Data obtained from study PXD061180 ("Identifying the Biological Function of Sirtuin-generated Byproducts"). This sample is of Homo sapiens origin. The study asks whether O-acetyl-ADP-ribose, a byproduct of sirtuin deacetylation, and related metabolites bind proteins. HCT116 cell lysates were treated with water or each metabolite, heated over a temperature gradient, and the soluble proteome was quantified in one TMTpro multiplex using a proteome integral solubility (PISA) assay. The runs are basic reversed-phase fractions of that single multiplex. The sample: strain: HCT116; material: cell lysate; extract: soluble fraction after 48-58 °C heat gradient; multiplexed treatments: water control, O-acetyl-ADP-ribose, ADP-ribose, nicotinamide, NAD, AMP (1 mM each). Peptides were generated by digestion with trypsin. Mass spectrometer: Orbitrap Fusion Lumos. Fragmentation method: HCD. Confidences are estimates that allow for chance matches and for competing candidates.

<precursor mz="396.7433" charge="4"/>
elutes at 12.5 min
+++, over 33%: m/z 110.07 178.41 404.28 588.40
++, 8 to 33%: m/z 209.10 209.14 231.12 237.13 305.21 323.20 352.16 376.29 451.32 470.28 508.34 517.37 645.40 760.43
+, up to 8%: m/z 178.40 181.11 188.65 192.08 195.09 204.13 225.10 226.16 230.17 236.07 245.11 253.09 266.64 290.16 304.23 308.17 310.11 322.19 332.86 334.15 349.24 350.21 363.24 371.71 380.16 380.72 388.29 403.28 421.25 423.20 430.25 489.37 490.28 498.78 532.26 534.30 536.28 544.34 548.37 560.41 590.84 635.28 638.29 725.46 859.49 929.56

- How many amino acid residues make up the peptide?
  Peptide length = 9 residues.

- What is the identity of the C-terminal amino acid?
  K = lysine.

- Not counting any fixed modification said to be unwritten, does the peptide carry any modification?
  Yes, it bears a TMTpro tag on the N-terminus and a TMTpro tag on K9.

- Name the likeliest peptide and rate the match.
  (tmtpro)-VIAHVDHGK(tmtpro) (0.85); alternatively (tmtpro)-VLAHVDHGK(tmtpro) (0.10)

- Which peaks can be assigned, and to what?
  110.07 (immonium H); 181.11 (int(AH-CO)); 195.09 (int(HG)); 209.10 (int(AH)); 209.14 (int(HV-CO)); 225.10 (int(DH-CO)); 226.16 (y1++); 237.13 (int(HV)); 253.09 (int(DH)); 305.21 (tag ion); 308.17 (int(AHV)); 310.11 (int(DHG)); 322.19 (int(IAH)); 323.20 (y3++); 332.86 (y6+++); 352.16 (int(HVD)); 363.24 (b4++); 371.71 (y4-H2O++); 376.29 (a1); 380.72 (y4++); 404.28 (b1); 421.25 (y5-H2O++); 423.20 (int(AHVD)); 430.25 (y5++); 451.32 (y1); 470.28 (b6++); 489.37 (a2); 498.78 (y6++); 508.34 (y2); 517.37 (b2); 534.30 (y7++); 560.41 (a3); 588.40 (b3); 590.84 (y8++); 645.40 (y3); 725.46 (b4); 760.43 (y4); 859.49 (y5)

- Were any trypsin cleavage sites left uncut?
  No missed cleavages.

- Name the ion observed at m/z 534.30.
  The annotation at m/z 534.30 is y7++, which stands for the last 7 residues (AHVDHGK), charge 2+.

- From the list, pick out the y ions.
  y1, y2, y3, y4, y5, y6, y7 and y8.